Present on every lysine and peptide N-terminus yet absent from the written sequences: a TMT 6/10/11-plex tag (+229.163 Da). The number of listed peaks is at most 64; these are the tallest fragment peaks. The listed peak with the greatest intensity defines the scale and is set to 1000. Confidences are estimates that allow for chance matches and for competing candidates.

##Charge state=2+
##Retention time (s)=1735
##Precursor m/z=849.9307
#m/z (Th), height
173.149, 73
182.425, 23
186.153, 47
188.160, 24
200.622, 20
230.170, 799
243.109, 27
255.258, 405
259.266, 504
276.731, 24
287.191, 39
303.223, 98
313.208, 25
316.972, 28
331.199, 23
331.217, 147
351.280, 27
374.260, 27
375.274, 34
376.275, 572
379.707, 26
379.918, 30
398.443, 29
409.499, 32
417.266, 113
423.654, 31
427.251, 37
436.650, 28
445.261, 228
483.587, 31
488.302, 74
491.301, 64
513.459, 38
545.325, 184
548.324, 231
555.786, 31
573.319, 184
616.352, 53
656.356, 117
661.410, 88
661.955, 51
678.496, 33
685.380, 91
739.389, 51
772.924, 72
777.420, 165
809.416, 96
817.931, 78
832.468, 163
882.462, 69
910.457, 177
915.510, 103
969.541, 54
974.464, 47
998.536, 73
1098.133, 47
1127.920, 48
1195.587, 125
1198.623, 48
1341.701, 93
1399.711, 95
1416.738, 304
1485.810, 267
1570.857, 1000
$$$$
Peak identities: 376.275 -> y1 | 491.301 -> y2 | 548.324 -> y3 | 661.410 -> y4 | 832.468 -> y6 | 331.217 -> b1 | 445.261 -> b2 | 573.319 -> b3 | 915.510 -> y7-CH4SO | 427.251 -> b2-H2O | 656.356 -> b4-CH4SO | 303.223 -> a1 | 417.266 -> a2 | 545.325 -> a3 | 817.931 -> p-CH4SO++ | 230.170 -> tag ion
Proposed sequence: TNQM(+15.99)M(+15.99)GNIGDK (almost certain)
PTMs: oxidation on M4 and oxidation on M5; Error: -0.8 ppm; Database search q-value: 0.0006; Measured neutral mass: 1697.847 Da

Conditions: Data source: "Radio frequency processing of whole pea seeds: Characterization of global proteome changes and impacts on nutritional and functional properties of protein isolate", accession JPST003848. The sample material stems from Lathyrus oleraceus subsp. oleraceus. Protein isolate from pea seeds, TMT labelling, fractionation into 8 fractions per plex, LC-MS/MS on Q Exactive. Sample conditions: material: seed protein isolate. Proteins were proteolysed with trypsin. Instrument: Q Exactive.